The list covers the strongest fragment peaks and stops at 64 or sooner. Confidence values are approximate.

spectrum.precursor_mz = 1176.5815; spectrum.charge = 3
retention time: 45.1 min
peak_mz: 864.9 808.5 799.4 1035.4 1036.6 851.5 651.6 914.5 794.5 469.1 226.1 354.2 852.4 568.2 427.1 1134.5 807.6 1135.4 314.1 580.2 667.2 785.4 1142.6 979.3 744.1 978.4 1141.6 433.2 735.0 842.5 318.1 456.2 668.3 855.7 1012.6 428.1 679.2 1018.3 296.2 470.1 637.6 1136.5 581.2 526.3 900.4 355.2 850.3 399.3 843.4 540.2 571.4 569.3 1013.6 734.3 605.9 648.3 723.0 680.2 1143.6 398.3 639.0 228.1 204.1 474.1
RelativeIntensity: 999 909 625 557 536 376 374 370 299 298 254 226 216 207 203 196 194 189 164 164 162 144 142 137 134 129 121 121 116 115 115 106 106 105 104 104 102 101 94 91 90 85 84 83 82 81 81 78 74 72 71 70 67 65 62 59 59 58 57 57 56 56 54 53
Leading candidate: AVVQIHHGGIEC[Carbamidomethyl]PSELVPQQDVVGPSDVFDNGK
Certainty: 99%
PTMs: carbamidomethylation on C12; Calculated monoisotopic mass: 3526.7151 Da; Precursor mass error: +2.1 ppm; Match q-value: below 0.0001
Fragment ions: y2 at 204.1 | y3 at 318.1 | y4 at 433.2 | y5 at 580.2 | y6 at 679.2 | y7 at 794.5 | y9 at 978.4 | y10 at 1035.4 | y11 at 1134.5 | y16(2+) at 851.5 | b4 at 398.3 | b6 at 648.3 | b7 at 785.4 | b10 at 1012.6 | b11 at 1141.6 | b11(2+) at 571.4 | b12(2+) at 651.6 | b16(2+) at 864.9 | b8 or y16-18(2+) at 842.5 | y5+i at 581.2 | y6+i at 680.2 | b10+i at 1013.6

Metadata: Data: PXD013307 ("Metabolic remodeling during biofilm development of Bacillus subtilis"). The sample was taken from Bacillus subtilis subsp. subtilis NCIB 3610 = ATCC 6051 = DSM 10. Sample conditions: strain: NCIB 3610; material: pellicle biofilm cells; time: 28 h. Digest: trypsin. Spectra were acquired by HCD fragmentation. Low-resolution MS/MS; allow 0.5 m/z on fragment masses.